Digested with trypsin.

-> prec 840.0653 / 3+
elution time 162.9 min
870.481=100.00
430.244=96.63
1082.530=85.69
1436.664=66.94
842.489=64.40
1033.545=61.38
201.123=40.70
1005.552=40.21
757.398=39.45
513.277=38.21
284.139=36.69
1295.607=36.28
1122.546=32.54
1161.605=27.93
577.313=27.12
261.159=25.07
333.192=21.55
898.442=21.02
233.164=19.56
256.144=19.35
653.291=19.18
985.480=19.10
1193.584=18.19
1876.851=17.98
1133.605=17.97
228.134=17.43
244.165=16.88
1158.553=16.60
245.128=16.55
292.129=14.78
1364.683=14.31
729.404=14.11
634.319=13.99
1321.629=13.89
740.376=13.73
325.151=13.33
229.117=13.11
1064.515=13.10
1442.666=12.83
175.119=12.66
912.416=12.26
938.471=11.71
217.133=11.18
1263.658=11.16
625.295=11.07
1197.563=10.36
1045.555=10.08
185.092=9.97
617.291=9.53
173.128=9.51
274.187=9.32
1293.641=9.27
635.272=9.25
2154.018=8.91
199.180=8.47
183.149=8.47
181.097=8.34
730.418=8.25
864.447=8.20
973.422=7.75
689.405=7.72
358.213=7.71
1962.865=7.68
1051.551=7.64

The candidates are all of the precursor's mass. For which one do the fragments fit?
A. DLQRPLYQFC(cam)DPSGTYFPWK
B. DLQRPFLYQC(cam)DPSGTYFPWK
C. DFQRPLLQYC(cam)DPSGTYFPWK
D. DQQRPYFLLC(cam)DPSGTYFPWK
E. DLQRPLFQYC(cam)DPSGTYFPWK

The answer is B, DLQRPFLYQC(cam)DPSGTYFPWK. Ion matches (b and y): 13 for A, 16 for B, 14 for C, 12 for D and 14 for E.

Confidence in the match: confident
Assigned peaks: 185.092 [internal PS] | 201.123 [a2] | 217.133 [internal PF-CO] | 229.117 [b2] | 233.164 [internal FL-CO] | 245.128 [internal PF] | 256.144 [internal PW-CO] | 261.159 [internal FL] | 284.139 [internal PW] | 292.129 [internal YQ] | 333.192 [y2] | 358.213 [internal PFL] | 430.244 [y3] | 513.277 [b4] | 577.313 [y4] | 653.291 [internal PSGTYF] | 729.404 [a6] | 740.376 [y5] | 757.398 [b6] | 842.489 [a7] | 870.481 [b7] | 898.442 [y7] | 985.480 [y8] | 1005.552 [a8] | 1033.545 [b8] | 1064.515 [y9-H2O] | 1082.530 [y9] | 1133.605 [a9] | 1161.605 [b9] | 1197.563 [y10] | 1293.641 [a10] | 1321.629 [b10] | 1436.664 [b11]